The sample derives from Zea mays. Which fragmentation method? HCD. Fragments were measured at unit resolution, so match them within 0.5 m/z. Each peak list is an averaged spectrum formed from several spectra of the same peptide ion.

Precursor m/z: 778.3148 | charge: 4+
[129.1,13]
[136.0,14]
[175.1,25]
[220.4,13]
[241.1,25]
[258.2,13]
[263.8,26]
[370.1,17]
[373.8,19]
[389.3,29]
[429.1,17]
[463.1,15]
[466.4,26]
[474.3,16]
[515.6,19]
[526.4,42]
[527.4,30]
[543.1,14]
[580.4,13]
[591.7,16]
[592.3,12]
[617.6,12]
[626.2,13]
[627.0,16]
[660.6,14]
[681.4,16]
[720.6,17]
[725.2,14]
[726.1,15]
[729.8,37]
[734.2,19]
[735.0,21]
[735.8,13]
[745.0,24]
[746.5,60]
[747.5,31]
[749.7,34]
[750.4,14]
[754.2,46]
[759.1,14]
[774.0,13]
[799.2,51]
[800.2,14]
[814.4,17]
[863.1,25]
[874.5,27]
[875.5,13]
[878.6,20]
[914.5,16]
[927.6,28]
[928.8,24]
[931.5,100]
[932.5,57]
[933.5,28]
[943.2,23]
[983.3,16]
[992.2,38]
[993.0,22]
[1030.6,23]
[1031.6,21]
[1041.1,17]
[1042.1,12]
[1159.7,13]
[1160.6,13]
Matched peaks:
| m/z | ion |
|---|---|
| 175.1 | y1 +R |
| 389.3 | y3 +TI |
| 526.4 | y4 +H |
| 263.8 | y4++ |
| 746.5 | y6 +GY |
| 373.8 | y6++ |
| 874.5 | y7 +Q |
| 931.5 | y8 +G |
| 466.4 | y8++ |
| 1030.6 | y9 +V |
| 1159.7 | y10 +E |
| 580.4 | y10++ |
| 729.8 | y18+++ |
| 1041.1 | b16++ |
| 220.4 | b4-H3PO4++ |
| 799.2 | b13-H3PO4++ |
| 863.1 | b14-H3PO4++ |
| 927.6 | b15-H3PO4++ |
| 992.2 | b16-H3PO4++ |
| 914.5 | y8-NH3 or y22+++ |
| 754.2 | precursor-H3PO4++++ |
| 136.0 | Y immonium |
| 747.5 | y6 isotope |
| 875.5 | y7 isotope |
| 932.5 | y8 isotope |
Potential peptides: {"GRRS[+79.9663]EEEEES[+79.9663]SEEQEEVGQGYHTIR": "70%", "GRRS[+79.9663]EEEEESS[+79.9663]EEQEEVGQGYHTIR": "25%"}